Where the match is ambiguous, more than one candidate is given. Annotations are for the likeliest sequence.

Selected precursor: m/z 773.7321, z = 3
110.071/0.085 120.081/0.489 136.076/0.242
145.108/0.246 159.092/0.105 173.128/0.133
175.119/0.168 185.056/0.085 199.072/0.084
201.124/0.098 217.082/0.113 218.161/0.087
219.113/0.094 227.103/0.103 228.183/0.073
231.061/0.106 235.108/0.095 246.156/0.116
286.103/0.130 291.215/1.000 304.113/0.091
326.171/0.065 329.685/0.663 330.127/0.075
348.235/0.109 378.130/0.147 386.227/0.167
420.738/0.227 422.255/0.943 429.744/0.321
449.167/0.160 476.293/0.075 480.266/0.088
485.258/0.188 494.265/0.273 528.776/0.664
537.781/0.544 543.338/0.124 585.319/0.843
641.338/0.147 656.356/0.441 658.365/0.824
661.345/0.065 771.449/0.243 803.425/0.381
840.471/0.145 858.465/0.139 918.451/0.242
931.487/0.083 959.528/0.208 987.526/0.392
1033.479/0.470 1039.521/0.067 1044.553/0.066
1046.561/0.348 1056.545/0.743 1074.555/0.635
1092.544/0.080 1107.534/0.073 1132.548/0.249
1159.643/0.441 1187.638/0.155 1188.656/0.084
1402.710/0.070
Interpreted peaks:
120.081	immonium F
136.076	immonium Y
145.108	cleaved tag
173.128	internal LS-CO
199.072	internal SE-H2O
201.124	internal LS
217.082	internal SE
219.113	internal FA
231.061	internal N(deam)D
235.108	internal AY
286.103	internal SES-H2O
291.215	y1
304.113	internal SES
329.685	b4++
330.127	internal VN(deam)D
378.130	internal N(deam)DF
386.227	b5++
420.738	b6-H2O++
422.255	y2
429.744	b6++
449.167	internal N(deam)DFA
485.258	b7-H2O++
494.265	b7++
528.776	b8-H2O++
537.781	b8++
543.338	b3
585.319	y3
641.338	b4-NH3
656.356	y4
658.365	b4
771.449	b5
803.425	y5
840.471	b6-H2O
918.451	y6
959.528	a7
987.526	b7
1033.479	y7
1046.561	a8
1056.545	b8-H2O
1074.555	b8
1132.548	y8
1159.643	a9
1187.638	b9
Peptide call: (itraq4)-RLEDLSESIVN(deam)DFAYMK(itraq4) (0.99)
Chemical formula: C97[13C]6H163N23[15N]2O33S
Calculated mass: 2318.1708 Da
Error: +1.6 ppm
Bond coverage: 14 of 16
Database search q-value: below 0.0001
Measured neutral mass: 2318.174 Da

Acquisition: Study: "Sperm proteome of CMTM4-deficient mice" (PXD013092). Sample organism: Mus musculus. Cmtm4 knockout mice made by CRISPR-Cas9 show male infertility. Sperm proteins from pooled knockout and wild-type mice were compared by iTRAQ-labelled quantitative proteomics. Sample details: material: sperm; itraq mix: Cmtm4 knockout and wild type. Digest: trypsin. Data were collected on Q Exactive.